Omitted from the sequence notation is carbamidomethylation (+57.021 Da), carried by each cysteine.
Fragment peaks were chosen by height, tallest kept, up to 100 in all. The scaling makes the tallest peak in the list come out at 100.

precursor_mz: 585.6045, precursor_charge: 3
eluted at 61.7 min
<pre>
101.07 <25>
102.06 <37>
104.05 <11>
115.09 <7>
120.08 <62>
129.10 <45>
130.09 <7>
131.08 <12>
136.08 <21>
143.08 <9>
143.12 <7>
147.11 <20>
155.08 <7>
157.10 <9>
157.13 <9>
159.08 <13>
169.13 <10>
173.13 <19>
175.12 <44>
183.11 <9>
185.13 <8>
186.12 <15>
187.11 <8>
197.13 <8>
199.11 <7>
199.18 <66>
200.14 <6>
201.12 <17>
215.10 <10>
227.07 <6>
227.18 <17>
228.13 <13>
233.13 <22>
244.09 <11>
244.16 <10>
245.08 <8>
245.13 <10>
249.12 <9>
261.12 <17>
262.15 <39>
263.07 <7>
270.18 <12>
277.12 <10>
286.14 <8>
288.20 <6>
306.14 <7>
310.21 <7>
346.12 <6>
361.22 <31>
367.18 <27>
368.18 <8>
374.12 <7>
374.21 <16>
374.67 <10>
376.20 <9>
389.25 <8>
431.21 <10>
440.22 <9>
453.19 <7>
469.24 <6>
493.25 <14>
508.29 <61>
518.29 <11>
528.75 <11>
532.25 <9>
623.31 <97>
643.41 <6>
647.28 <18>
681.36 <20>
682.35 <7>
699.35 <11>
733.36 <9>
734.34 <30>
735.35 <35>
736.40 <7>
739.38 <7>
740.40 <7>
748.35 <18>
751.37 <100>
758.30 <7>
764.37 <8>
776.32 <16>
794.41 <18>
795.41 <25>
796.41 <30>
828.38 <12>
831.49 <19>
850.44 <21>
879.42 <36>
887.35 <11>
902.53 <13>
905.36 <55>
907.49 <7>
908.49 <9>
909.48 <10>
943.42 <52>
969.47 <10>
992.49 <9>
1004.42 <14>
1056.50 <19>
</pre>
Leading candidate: GKGGMTDEEVQDFVSR
ID confidence: 0.99
Mods: none; Formula: C72H115N21O28S; Error: -1.4 ppm; Cleavages seen: 12 of 15; Precursor neutral mass: 1753.792 Da; Order not shown by the fragments: G1-K2, G3-M5
What each peak is: 175.12 -> y1 | 262.15 -> y2 | 361.22 -> y3 | 508.29 -> y4 | 623.31 -> y5 | 751.37 -> y6 | 850.44 -> y7 | 186.12 -> b2 | 431.21 -> b5 | 532.25 -> b6 | 647.28 -> b7 | 776.32 -> b8 | 905.36 -> b9 | 453.19 -> b9²⁺ | 245.13 -> y2-NH3 | 733.36 -> y6-H2O | 734.34 -> y6-NH3 | 367.18 -> y6-H2O²⁺ | 887.35 -> b9-H2O | 346.12 -> int(TDE) | 374.12 -> int(DEE) | 101.07 -> Q immonium | 102.06 -> E immonium | 104.05 -> M immonium | 120.08 -> F immonium

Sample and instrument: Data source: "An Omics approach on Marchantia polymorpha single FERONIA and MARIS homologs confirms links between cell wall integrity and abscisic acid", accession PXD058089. Sample source (organism): Marchantia polymorpha. Proteins were subjected to digestion with trypsin. Data were collected with HCD fragmentation on Q Exactive Plus.